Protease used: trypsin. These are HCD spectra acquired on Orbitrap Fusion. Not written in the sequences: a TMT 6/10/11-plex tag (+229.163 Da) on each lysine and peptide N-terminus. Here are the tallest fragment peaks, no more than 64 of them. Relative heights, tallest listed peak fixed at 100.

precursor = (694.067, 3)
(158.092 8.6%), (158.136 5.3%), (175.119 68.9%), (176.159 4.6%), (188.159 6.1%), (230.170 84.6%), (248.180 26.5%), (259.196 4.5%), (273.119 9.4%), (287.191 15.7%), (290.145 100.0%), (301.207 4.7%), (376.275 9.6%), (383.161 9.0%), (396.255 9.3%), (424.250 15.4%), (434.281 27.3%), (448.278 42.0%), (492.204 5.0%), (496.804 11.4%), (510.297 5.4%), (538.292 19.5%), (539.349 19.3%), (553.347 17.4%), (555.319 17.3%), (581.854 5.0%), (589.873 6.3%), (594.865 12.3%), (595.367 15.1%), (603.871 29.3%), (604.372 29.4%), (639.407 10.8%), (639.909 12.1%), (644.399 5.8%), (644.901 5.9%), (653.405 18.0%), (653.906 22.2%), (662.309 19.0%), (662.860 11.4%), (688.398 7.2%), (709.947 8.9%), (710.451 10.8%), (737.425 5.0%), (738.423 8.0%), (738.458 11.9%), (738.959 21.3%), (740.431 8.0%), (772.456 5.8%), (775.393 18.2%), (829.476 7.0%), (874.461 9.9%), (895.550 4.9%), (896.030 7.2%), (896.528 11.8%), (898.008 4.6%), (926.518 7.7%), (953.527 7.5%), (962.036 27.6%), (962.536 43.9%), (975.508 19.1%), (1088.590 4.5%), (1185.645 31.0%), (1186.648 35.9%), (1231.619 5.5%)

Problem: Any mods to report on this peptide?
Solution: No, none to report.

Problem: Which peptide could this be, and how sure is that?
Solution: GHNKPITVLGLSDDR (0.99)

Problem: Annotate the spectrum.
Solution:
- y1, 175.12
- y2, 290.15
- y4, 492.20
- y6, 662.31
- y7, 775.39
- y8, 874.46
- y9, 975.51
- y10, 1088.59
- y11, 1185.65
- b1, 287.19
- b2, 424.25
- b3, 538.29
- b4, 895.55
- b4^2, 448.28
- b5^2, 496.80
- b6^2, 553.35
- b7^2, 603.87
- b8^2, 653.41
- b9^2, 709.95
- b10^2, 738.46
- b13^2, 896.03
- y1-NH3, 158.09
- y2-NH3, 273.12
- b7-H2O^2, 594.87
- b8-H2O^2, 644.40
- a1, 259.20
- a2, 396.26
- a3, 510.30
- parent-NH3^3, 688.40
- intact tag, 230.17
- b7-H2O^2+i, 595.37
- b7^2+i, 604.37
- b8-H2O^2+i, 644.90
- b8^2+i, 653.91
- b9^2+i, 710.45
- b10^2+i, 738.96
- b13^2+i, 896.53
- y11+i, 1186.65

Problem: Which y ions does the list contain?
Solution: y1, y2, y4, y6, y7, y8, y9, y10 and y11.

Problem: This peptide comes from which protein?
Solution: Actin-interacting protein 1 (flr, Q9VU68), residues 323 to 337 (other genes whose proteins hold it: 1).

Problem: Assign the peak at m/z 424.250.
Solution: The ion b2 accounts for m/z 424.250: the first 2 residues (GH), charge 1+.

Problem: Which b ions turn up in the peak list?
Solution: b1, b2, b3, b4, b5, b6, b7, b8, b9, b10 and b13.